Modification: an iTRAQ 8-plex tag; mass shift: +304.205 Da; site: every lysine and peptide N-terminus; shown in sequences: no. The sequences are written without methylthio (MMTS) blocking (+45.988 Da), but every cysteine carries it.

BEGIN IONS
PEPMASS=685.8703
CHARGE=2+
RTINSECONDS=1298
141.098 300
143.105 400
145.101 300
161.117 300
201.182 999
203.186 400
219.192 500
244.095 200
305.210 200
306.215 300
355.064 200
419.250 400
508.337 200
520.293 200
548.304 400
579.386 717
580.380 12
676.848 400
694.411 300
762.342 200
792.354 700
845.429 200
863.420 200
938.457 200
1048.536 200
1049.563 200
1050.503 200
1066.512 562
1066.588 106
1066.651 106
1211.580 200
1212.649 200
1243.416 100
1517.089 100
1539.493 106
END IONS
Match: NEEDAGK (0.98)
Modifications: only the fixed ones
Calculated mass: 1369.7299 Da
Mass error: -2.8 ppm
Share of listed intensity explained: 30%
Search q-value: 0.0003
From protein: Heterogeneous nuclear ribonucleoprotein A/B (HNRNPAB, Q99729)
Residues: 64-70
Species: Homo sapiens
Stretches of unproven order: G6-K7
Peak identities: 244.095 int. DAG | 419.250 b1 | 508.337 y2 | 548.304 b2 | 579.386 y3 | 694.411 y4 | 792.354 b4 | 863.420 b5

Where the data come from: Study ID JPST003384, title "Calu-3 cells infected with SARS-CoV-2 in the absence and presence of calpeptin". The specimen is from Homo sapiens. Conditions of this sample: strain: Calu-3; material: cells. The sample was digested using trypsin. Source instrument: TripleTOF 5600.